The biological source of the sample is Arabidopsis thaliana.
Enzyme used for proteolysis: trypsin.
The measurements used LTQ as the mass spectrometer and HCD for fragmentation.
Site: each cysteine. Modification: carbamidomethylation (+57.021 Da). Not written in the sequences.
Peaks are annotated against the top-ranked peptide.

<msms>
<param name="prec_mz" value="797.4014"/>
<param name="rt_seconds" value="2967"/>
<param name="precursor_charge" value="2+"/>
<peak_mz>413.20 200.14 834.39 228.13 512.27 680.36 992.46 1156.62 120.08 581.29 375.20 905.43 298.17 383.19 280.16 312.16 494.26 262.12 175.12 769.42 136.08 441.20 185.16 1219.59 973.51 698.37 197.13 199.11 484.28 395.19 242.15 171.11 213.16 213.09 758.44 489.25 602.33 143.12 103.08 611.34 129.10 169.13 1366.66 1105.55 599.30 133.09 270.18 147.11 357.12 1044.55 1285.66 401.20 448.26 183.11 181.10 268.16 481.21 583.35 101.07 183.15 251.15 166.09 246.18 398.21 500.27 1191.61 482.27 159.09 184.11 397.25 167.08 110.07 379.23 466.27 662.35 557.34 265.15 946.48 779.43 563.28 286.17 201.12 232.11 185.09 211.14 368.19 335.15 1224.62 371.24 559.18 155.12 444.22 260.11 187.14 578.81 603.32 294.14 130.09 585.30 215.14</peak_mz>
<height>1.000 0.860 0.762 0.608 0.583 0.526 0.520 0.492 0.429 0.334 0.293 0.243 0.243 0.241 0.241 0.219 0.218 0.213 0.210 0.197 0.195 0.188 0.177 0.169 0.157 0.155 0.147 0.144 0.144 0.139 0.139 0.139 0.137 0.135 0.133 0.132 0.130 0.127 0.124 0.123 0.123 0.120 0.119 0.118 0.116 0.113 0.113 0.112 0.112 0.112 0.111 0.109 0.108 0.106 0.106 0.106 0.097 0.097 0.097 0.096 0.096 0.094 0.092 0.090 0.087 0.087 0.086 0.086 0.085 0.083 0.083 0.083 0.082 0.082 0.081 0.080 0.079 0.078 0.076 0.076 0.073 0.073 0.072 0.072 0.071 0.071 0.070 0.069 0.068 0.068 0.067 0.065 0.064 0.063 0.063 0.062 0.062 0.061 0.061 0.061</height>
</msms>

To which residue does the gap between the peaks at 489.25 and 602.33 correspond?
Gap of 113.08 observed, consistent with residue mass 113.08 for leucine or isoleucine (L/I).

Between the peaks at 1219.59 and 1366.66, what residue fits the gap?
The spacing comes out at 147.07. That corresponds to phenylalanine (F), residue mass 147.07.

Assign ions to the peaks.
y1 (175.12); y2 (335.15); y7 (834.39); y8 (905.43); y9 (992.46); y10 (1105.55); y11 (1219.59); y12 (1366.66); b2 (228.13); b3 (375.20); b4 (489.25); b5 (602.33); b5-NH3 (585.30); a2 (200.14); imm(F) (120.08)

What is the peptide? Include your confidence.
NIFNLSAPGTMICR
Chance of being right: 99%

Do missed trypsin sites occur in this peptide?
Missed sites: 0.

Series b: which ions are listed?
b2, b3, b4 and b5.